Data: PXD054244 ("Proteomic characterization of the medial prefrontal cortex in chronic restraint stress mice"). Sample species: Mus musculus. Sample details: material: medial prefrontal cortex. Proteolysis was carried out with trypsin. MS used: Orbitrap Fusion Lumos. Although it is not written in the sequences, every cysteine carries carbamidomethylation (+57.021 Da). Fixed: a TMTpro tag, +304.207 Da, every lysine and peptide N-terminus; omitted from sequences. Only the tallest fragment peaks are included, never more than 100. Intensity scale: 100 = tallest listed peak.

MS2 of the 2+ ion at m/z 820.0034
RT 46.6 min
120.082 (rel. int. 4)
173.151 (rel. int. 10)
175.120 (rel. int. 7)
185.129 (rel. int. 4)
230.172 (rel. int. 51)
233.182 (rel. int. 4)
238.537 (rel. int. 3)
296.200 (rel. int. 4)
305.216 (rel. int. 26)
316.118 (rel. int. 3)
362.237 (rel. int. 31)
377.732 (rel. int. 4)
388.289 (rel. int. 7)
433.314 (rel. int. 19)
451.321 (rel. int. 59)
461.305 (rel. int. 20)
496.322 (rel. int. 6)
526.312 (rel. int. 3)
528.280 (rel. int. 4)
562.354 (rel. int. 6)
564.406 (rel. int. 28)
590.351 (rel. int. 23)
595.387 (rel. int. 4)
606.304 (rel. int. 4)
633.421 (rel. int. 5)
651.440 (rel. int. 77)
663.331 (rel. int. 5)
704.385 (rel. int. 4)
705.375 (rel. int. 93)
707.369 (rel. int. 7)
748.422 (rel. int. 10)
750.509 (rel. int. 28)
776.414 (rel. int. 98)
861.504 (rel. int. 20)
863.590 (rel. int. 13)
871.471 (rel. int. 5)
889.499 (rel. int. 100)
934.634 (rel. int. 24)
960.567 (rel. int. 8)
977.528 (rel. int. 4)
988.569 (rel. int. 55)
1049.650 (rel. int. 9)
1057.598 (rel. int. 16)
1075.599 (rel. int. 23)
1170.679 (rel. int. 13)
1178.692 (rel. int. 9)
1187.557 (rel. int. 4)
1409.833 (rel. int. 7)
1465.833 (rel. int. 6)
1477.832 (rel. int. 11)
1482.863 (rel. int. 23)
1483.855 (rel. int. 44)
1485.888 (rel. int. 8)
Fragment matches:
451.321: y(1)
564.406: y(2)
651.440: y(3)
750.509: y(4)
863.590: y(5)
934.634: y(6)
1049.650: y(7)
1178.692: y(8)
362.237: b(1)
461.305: b(2)
590.351: b(3)
705.375: b(4)
776.414: b(5)
889.499: b(6)
988.569: b(7)
1075.599: b(8)
633.421: y(3)-H2O
1057.598: b(8)-H2O
1170.679: b(9)-H2O
433.314: a(2)
562.354: a(3)
748.422: a(5)
861.504: a(6)
960.567: a(7)
185.129: internal-AL
305.216: tag ion
Putative peptide: GVEDALVSLK
How sure: 0.99
PTMs: only the fixed ones; Elemental formula: C61[13C]14H129N13[15N]4O22; Theoretical neutral mass: 1637.9849 Da; Precursor error: +4.5 ppm; Explained intensity: 77%; Cleavages seen: 9 of 9; Organism: Mus musculus; Precursor neutral mass: 1637.992 Da